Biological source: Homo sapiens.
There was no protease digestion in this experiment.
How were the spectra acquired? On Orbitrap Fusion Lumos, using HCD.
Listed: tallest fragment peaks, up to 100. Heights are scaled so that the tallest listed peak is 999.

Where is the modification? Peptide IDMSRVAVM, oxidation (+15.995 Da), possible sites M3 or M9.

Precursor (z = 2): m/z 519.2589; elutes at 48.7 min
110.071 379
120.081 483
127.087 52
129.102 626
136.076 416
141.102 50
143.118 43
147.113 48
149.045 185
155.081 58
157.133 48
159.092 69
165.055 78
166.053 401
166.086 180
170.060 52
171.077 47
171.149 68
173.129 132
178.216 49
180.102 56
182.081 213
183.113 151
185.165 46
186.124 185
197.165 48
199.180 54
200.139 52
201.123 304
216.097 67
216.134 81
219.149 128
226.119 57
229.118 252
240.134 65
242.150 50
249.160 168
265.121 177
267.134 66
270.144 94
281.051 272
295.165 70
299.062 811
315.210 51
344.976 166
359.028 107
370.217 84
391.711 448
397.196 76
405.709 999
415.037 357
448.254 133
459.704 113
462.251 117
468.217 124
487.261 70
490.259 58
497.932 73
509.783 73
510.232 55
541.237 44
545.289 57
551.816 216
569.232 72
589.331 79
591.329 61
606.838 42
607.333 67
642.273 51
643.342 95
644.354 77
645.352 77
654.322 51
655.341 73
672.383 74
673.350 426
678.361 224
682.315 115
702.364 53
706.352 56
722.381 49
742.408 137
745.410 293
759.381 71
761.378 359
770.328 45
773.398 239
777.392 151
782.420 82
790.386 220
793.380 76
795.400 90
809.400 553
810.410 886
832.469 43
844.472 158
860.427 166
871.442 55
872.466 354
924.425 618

Assigned site M9: IDMSRVAVM[Oxidation]. The signal assigned to y1 at 166.053, b7 at 773.398 and b8 at 872.466 is compatible with M9 and not with M3.

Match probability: 99%
Labelled peaks:
166.053  y1
201.123  a2
229.118  b2
265.121  y2
487.261  parent-CH4SO^2+
591.329  y5
678.361  y6
702.364  b6
773.398  b7
809.400  y7
844.472  a8
860.427  y8-CH4SO
872.466  b8
924.425  y8